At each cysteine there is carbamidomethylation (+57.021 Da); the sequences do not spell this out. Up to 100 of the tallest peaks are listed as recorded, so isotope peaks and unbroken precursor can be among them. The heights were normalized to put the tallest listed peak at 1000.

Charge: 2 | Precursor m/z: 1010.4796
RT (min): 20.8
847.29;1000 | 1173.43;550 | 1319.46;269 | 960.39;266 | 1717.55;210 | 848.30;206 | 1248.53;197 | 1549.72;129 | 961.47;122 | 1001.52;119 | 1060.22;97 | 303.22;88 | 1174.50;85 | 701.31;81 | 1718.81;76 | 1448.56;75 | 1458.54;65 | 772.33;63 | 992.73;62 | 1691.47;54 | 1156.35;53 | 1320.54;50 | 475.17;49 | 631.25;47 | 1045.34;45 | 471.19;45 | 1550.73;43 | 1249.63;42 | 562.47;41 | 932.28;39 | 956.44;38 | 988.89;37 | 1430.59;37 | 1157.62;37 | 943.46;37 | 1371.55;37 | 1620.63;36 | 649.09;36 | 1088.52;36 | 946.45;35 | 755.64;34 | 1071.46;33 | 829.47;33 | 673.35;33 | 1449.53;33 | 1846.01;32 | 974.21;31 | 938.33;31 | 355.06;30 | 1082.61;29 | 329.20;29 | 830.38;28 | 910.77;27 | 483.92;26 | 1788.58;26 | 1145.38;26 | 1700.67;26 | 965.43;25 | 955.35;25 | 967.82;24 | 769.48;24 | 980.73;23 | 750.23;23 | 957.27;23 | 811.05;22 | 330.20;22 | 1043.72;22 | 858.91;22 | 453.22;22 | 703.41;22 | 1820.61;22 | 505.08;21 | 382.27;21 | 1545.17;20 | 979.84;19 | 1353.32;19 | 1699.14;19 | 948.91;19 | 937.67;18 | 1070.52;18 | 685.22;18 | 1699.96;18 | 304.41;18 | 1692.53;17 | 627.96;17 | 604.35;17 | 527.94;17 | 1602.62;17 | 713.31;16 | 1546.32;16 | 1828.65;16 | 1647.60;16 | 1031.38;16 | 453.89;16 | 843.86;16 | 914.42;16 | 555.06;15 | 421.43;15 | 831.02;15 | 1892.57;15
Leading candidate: KAEAATEACQLPTSSGDAGR (very strong, 99%)
PTMs: only the fixed ones
Chemical formula: C80H134N26O33S
Error: +5.9 ppm
Share of listed intensity explained: 75%
Cleavages seen: 16 of 19
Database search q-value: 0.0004
Organism: Homo sapiens
Precursor neutral mass: 2018.945 Da
Stretches of unproven order: A2-E3, G16-D17, G19-R20
Ion assignments: [(303.22, "y3"), (329.20, "b3"), (382.27, "b4-H2O"), (453.22, "b5-H2O"), (471.19, "b5"), (475.17, "y5"), (631.25, "y7-H2O"), (649.09, "y7"), (673.35, "a7"), (701.31, "b7"), (750.23, "y8"), (772.33, "b8"), (847.29, "y9"), (848.30, "y9 iso1"), (932.28, "b9"), (943.46, "y10-NH3"), (946.45, "y19 2+"), (960.39, "y10"), (961.47, "y10 iso1"), (1001.52, "prec-H2O 2+"), (1060.22, "b10"), (1071.46, "y11-NH3"), (1088.52, "y11"), (1156.35, "b11-NH3"), (1173.43, "b11"), (1174.50, "b11 iso1"), (1248.53, "y12"), (1249.63, "y12 iso1"), (1319.46, "y13"), (1320.54, "y13 iso1"), (1371.55, "b13"), (1448.56, "y14"), (1449.53, "y14 iso1"), (1458.54, "b14"), (1549.72, "y15"), (1550.73, "y15 iso1"), (1620.63, "y16"), (1700.67, "b17-NH3"), (1717.55, "b17"), (1788.58, "b18")]

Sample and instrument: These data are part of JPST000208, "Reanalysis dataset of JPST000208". Organism of origin: Homo sapiens. Sample conditions: material: cultured cells; health: colorectal cancer; mixed cell lines: SW480 (non-metastatic) and SW620 (metastatic). The digesting enzyme was trypsin. Instrument for these spectra: LTQ Orbitrap Velos. MS2 resolution: low (0.5 m/z tolerance).